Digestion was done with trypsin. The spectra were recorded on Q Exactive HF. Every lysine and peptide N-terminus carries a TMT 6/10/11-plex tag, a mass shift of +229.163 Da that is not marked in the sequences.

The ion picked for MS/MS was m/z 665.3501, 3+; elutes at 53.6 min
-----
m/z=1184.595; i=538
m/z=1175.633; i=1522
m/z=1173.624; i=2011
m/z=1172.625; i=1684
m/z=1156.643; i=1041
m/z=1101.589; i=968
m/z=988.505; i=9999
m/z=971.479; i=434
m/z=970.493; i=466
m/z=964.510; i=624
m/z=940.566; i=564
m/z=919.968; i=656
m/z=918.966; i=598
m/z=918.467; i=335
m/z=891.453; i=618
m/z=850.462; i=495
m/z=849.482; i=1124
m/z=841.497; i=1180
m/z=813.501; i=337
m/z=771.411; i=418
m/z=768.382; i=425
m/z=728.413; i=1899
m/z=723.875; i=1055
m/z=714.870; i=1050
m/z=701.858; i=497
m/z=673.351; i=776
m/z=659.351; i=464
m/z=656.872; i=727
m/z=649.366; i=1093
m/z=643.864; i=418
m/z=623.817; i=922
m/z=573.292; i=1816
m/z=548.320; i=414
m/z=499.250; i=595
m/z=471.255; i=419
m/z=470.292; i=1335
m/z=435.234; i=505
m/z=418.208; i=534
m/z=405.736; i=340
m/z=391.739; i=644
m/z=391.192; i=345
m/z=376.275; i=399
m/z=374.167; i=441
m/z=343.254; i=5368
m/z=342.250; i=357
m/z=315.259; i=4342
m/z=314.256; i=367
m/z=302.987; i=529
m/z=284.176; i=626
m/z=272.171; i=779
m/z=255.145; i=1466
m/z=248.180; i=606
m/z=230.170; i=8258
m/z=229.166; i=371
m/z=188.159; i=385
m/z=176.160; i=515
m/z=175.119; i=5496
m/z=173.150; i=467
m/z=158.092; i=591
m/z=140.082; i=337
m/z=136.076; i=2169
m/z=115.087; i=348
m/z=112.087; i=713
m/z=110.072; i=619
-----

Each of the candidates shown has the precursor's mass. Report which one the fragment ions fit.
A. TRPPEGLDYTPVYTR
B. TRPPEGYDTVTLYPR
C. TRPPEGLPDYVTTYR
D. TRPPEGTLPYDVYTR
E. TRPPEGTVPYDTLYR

Answer: B
A count of matched b and y ions gives 3 for A, 13 for B, 3 for C, 3 for D and 3 for E.

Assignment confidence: confident, 99%
Assignments:
175.119  y1+
272.171  y2+
435.234  y3+
548.320  y4+
649.366  y5+
849.482  y7+
964.510  y8+
1184.595  y10+
405.736  b5++
573.292  b8++
623.817  b9++
673.351  b10++
723.875  b11++
158.092  y1-NH3+
255.145  y2-NH3+
418.208  y3-NH3+
470.292  b2-NH3+
284.176  b3-NH3++
850.462  b6-NH3+
714.870  b11-H2O++
771.411  b12-H2O++
659.351  parent-H2O+++
112.087  R-NH3 immonium
136.076  Y immonium
230.170  whole tag
Likely interfering peptide: LPSSNLVTDR, 2+, precursor 665.87. Ions: y3+ 391.192, b5+ 728.413, b6+ 841.497, y8+ 891.453, b7+ 940.566, y9+ 988.505, b9+ 1156.643